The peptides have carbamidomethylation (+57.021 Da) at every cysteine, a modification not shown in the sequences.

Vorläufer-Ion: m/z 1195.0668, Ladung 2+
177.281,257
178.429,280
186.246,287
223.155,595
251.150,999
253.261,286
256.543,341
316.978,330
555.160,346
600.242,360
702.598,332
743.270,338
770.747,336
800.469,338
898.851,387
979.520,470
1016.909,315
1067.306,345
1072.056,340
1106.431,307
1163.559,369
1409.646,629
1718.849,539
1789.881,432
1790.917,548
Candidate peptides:
1) HLSM(ox)DAPLVEGEDSNLYDVLR (prob. 90%)
Modified residues: oxidation on M4
Elemental formula: C102H161N27O37S
Theoretical neutral mass: 2388.1267 Da
Error: -3.2 ppm
Share of listed intensity explained: 40%
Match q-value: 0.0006
From protein: RNA polymerase, sigma 70 subunit, RpoD family (Fjoh_1433, A5FK06)
Location: 179-199
Species: Flavobacterium johnsoniae
Precursor neutral mass: 2388.119 Da
Order not fixed by the main ion series: H1-L2, S3-D5, P7-V9, E10-D13, S14-R21
Identified fragments:
223.155: a2
251.150: b2
600.242: b5
979.520: y8
1409.646: y12
1718.849: y15
1789.881: y16

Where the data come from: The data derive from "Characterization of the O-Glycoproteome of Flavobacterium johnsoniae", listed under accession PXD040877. The analysed material came from Flavobacterium johnsoniae UW101. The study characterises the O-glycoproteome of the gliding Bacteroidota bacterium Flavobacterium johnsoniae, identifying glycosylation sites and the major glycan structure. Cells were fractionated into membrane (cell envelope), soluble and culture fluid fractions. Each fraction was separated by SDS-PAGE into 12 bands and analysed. Sample details: strain: UW101; extract: SDS-PAGE gel bands, trypsin digest. The protease used was trypsin. Run on Orbitrap Fusion Lumos.